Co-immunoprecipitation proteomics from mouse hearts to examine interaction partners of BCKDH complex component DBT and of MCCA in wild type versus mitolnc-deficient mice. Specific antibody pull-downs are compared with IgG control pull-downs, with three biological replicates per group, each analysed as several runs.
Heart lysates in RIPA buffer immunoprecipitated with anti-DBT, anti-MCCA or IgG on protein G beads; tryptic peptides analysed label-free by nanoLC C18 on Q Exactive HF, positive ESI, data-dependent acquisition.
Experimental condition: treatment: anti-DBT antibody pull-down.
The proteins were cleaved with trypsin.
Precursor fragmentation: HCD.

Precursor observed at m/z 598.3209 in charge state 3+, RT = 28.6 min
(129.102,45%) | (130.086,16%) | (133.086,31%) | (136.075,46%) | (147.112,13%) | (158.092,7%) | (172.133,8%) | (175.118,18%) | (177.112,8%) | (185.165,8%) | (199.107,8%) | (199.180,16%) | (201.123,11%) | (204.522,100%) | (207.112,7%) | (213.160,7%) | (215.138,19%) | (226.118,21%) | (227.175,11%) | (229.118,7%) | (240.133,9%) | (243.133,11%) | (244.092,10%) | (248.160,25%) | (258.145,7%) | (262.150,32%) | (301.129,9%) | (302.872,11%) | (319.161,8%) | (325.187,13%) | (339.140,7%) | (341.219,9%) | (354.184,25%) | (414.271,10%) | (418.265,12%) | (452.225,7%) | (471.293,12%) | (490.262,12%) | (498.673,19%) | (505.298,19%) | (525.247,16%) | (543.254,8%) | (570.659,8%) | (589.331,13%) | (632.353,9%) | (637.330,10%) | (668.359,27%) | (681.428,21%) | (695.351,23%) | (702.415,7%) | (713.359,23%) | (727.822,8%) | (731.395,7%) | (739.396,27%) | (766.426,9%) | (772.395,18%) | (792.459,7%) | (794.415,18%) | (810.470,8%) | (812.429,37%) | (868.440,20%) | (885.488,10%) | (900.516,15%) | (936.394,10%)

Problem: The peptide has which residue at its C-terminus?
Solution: K (lysine).

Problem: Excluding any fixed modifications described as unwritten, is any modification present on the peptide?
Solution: Yes, it bears deamidation on Q1.

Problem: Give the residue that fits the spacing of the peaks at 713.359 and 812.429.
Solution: The separation is 99.070, consistent with valine (V) at residue mass 99.068.

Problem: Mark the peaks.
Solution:
mz,ion
147.112,y1 +K
248.160,y2 +T
418.265,y4 +GL
505.298,y5 +S
668.359,y6 +Y
739.396,y7 +A
868.440,y8 +E
243.133,b2 +Q(deam)L
543.254,b4 +YH
713.359,b6 +LG
812.429,b7 +V
129.102,y1-H2O
130.086,y1-NH3
201.123,y4-NH3 2+
525.247,b4-H2O
695.351,b6-H2O
794.415,b7-H2O
215.138,a2
240.133,internal-SGL-H2O
258.145,internal-SGL
136.075,immonium Y

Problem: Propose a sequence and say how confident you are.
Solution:
1. Q(deam)LYHLGVIEAYSGLTK (0.99)

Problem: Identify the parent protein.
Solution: ATP-dependent RNA helicase A (Dhx9, O70133), residues 251 to 266.

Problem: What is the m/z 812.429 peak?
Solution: The peak at m/z 812.429 belongs to b7, i.e. the first 7 residues (QLYHLGV), charge 1+.

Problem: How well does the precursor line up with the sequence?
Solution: The calculated m/z equals 598.3208; accordingly, the error equals +0.1 ppm.